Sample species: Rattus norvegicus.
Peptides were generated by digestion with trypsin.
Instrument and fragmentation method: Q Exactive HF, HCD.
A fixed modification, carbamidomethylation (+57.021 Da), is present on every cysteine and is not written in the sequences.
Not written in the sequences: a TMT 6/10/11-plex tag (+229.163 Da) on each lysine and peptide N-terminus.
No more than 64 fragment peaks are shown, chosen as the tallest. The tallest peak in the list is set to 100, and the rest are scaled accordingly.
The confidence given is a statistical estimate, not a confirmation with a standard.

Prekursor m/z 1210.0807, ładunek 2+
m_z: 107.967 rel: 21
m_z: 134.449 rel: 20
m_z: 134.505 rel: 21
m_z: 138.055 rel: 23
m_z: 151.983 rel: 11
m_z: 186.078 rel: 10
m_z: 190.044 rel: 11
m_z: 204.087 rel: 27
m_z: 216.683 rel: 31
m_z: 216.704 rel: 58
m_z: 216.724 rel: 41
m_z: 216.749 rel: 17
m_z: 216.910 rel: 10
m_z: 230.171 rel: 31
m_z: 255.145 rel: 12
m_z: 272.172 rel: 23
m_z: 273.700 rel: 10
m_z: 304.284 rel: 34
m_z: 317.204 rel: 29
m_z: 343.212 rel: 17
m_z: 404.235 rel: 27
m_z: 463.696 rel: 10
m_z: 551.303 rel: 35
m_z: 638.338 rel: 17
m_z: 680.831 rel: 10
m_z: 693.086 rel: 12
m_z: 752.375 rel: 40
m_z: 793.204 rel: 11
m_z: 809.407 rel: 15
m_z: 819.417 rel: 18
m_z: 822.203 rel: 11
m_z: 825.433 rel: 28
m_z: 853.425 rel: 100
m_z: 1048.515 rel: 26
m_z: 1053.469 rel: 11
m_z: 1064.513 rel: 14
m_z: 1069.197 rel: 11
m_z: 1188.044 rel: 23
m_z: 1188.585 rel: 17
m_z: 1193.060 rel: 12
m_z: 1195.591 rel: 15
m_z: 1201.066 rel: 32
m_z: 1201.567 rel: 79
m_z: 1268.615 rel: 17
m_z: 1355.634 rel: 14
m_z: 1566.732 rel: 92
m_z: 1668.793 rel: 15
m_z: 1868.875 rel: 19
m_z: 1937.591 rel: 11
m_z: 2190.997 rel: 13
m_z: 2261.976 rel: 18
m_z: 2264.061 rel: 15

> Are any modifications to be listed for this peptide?
No modification to report.

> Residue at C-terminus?
R (arginine).

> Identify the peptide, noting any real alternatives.
SSFSNTPNSGYTQSQFNAPR (99%)

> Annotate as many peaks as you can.
230.171 → cleaved tag
255.145 → y2-NH3
272.172 → y2
317.204 → b1
343.212 → y3
404.235 → b2
551.303 → b3
638.338 → b4
752.375 → b5
819.417 → y7
825.433 → a6
853.425 → b6
1048.515 → y9
1064.513 → b8
1201.066 → p-H2O²⁺
1201.567 → p-NH3²⁺
1268.615 → y11
1355.634 → y12
1566.732 → y14
1868.875 → y17